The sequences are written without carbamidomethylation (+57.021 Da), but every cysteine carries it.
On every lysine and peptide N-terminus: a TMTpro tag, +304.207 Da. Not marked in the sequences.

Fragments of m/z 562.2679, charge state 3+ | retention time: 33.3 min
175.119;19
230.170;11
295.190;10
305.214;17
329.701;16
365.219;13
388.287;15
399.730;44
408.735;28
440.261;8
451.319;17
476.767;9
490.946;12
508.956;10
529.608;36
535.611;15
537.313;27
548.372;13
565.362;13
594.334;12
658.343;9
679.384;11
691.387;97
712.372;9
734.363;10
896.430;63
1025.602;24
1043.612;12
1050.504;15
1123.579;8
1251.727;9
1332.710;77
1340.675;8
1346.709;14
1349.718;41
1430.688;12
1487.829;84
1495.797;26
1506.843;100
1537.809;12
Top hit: QRS[+79.9663]AS[+79.9663]PGPPPAR (confidence 99%)
Formula: C59[13C]7H112N20[15N]2O25P2; Error: -0.1 ppm; Intensity explained: 34%; Measured neutral mass: 1683.782 Da; Stretches of unproven order: Q1-R2, S3-S5, P9-A11
Marked peaks: 691.387 [y7]; 896.430 [b5-H3PO4]; 529.608 [p-H3PO4 3+]; 537.313 [y5]; 175.119 [y1]; 305.214 [intact tag]; 329.701 [b3-H3PO4 2+]; 1050.504 [b7-H3PO4]; 365.219 [b4-H3PO4 2+]; 594.334 [y6]; 295.190 [b2 2+]; 440.261 [y4]

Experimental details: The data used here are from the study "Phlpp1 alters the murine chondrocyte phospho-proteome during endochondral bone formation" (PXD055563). Source species: Mus musculus. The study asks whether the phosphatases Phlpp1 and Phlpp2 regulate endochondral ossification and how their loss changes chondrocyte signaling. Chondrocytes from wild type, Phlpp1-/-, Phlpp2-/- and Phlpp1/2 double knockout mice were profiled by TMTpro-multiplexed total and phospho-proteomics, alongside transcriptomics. Conditions of this sample: material: chondrocytes; extract: phosphopeptide enriched (Fe-NTA); fraction: 04. Proteolysis was carried out with trypsin. The experiment used Orbitrap Fusion Lumos as its mass spectrometer.